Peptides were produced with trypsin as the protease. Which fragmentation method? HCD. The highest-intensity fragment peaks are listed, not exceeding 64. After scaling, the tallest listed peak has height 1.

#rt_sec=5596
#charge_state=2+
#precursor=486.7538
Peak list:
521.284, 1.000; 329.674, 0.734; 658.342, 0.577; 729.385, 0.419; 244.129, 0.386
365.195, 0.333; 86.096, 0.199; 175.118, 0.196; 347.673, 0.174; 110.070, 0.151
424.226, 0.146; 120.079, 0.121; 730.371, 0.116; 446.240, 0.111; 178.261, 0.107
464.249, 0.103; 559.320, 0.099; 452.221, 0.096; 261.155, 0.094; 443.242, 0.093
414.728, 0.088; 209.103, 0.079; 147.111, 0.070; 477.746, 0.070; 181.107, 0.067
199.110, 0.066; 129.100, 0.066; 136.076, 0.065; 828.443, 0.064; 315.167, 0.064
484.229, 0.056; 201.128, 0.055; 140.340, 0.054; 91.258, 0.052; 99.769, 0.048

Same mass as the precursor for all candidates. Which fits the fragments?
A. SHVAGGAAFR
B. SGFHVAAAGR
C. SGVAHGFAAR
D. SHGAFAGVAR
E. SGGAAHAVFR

Choice C (SGVAHGFAAR).

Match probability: 0.99
Ion assignments: 110.070 [H immonium] | 120.079 [F immonium] | 175.118 [y1] | 181.107 [internal AH-CO] | 209.103 [internal AH] | 244.129 [b3] | 315.167 [b4] | 329.674 [y6²⁺] | 365.195 [y7²⁺] | 414.728 [y8²⁺] | 443.242 [y9²⁺] | 452.221 [b5] | 477.746 [p-H2O²⁺] | 521.284 [y5] | 658.342 [y6] | 729.385 [y7] | 828.443 [y8]